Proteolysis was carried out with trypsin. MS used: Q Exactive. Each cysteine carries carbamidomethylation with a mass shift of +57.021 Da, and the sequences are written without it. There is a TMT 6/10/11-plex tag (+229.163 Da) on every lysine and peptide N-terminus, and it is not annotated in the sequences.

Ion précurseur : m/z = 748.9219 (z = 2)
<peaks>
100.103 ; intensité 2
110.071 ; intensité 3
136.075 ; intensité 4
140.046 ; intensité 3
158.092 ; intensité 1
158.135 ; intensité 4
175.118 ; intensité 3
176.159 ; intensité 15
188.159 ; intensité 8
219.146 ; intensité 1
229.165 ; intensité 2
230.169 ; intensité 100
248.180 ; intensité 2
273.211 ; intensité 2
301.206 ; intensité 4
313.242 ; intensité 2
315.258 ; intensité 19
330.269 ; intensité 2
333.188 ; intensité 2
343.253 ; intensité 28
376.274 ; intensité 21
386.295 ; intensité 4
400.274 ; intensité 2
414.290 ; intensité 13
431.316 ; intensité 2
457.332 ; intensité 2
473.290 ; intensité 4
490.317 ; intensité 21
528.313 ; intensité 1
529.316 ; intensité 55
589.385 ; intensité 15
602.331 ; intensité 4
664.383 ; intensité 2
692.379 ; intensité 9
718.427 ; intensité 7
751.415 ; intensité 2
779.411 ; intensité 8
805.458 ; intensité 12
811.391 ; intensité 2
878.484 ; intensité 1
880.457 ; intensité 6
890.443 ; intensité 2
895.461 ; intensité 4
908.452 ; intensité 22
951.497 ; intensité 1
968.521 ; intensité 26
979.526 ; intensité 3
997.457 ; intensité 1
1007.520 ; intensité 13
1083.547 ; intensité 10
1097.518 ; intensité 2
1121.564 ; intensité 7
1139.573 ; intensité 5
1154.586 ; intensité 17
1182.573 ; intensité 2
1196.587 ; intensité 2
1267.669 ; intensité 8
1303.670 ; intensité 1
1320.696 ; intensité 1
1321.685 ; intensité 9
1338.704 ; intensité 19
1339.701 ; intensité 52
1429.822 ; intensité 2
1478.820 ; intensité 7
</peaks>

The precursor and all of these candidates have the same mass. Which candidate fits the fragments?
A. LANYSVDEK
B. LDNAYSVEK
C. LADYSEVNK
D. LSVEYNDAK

Which one? C, LADYSEVNK.

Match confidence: 0.99
Ions assigned:
136.08 → imm(Y)
230.17 → whole tag
315.26 → a1
343.25 → b1
376.27 → y1
386.30 → a2
414.29 → b2
473.29 → y2-NH3
490.32 → y2
529.32 → b3
589.39 → y3
664.38 → a4
692.38 → b4
718.43 → y4
751.42 → a5
779.41 → b5
805.46 → y5
880.46 → a6
890.44 → b6-H2O
908.45 → b6
951.50 → y6-NH3
968.52 → y6
979.53 → a7
1007.52 → b7
1083.55 → y7
1121.56 → b8
1154.59 → y8